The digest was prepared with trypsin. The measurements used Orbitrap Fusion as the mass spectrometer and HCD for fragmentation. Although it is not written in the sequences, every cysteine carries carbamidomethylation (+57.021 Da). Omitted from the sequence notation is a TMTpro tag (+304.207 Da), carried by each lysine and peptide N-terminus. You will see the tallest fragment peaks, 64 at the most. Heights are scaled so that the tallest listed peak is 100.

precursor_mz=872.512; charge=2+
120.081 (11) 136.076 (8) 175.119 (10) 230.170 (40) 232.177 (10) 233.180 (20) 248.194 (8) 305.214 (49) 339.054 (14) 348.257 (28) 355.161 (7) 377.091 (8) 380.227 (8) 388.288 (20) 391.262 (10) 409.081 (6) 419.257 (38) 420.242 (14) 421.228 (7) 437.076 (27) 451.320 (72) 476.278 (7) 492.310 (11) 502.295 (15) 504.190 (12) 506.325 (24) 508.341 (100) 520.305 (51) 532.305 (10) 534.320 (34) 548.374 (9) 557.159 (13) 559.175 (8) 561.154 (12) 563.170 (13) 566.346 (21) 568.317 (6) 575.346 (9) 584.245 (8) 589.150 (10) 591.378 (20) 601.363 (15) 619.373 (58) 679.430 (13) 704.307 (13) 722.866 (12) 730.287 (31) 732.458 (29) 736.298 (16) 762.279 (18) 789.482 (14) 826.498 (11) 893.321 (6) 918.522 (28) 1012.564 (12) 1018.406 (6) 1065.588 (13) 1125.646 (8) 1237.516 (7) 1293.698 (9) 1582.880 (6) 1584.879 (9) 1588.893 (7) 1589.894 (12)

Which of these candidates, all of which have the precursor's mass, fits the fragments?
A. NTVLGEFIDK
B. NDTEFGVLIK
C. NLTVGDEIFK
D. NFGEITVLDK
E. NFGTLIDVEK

Answer: A (NTVLGEFIDK).

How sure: 0.99
Fragment matches: 451.320 y_1, 566.346 y_2, 679.430 y_3, 826.498 y_4, 1012.564 y_6, 1125.646 y_7, 419.257 b_1, 520.305 b_2, 619.373 b_3, 732.458 b_4, 789.482 b_5, 918.522 b_6, 1065.588 b_7, 1293.698 b_9, 502.295 b_2-H2O, 601.363 b_3-H2O, 391.262 a_1, 492.310 a_2, 591.378 a_3, 120.081 imm. F, 305.214 cleaved tag